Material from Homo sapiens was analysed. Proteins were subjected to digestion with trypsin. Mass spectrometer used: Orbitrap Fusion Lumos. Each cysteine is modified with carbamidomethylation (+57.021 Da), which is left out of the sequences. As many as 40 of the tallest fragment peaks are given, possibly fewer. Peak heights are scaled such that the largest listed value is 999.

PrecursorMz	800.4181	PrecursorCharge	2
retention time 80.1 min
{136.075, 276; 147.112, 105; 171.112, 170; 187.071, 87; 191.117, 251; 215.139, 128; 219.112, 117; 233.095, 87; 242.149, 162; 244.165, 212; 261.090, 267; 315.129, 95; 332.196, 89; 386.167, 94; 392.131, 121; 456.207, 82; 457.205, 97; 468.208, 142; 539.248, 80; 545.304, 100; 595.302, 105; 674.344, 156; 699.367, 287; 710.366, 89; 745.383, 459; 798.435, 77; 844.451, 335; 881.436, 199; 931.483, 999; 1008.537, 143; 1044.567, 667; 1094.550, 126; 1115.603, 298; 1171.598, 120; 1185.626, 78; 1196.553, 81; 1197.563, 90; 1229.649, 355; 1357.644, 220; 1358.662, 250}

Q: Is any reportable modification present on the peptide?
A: Negative.

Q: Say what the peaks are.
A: 171.112 (b2); 242.149 (b3); 315.129 (int(AEN)); 386.167 (int(AAEN)); 468.208 (b5-NH3); 539.248 (b6-NH3); 545.304 (y4); 674.344 (y5); 745.383 (y6); 844.451 (y7); 931.483 (y8); 1044.567 (y9); 1115.603 (y10); 1229.649 (y11)

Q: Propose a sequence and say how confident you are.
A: VAAENALSVAEEQIR [99%]

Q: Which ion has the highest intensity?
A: m/z 931.483 represents y8, namely the last 8 residues (SVAEEQIR), charge 1+.

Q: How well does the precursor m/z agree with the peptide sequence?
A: The theoretical value, m/z 800.4205, yields a relative error of -3.0 ppm.